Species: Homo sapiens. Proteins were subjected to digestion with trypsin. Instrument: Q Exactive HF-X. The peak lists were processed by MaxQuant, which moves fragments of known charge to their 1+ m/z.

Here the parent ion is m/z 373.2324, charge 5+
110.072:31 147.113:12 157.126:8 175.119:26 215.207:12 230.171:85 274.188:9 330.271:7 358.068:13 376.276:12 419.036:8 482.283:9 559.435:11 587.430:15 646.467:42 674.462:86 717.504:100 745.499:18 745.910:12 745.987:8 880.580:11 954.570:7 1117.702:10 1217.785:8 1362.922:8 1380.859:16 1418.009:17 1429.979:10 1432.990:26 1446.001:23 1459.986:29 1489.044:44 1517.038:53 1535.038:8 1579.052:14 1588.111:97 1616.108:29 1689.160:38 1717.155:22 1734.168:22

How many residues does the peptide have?
Its length is 10 residues.

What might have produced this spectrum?
(+229.16)-K(+229.16)SPHK(+229.16)DLGHR
Confidence in the match: 0.99

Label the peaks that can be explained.
imm. H 110.072, y1 175.119, whole tag 230.171, y4 482.283, a1 559.435, b1 587.430, a2 646.467, b2 674.462, y6 954.570, b6 1380.859

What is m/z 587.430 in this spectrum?
That's b1 at m/z 587.430, in other words the first residue (K), charge 1+.

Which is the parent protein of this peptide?
UBX domain-containing protein 7 (UBXN7, O94888), residues 349 to 358.

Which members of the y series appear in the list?
y1, y4 and y6.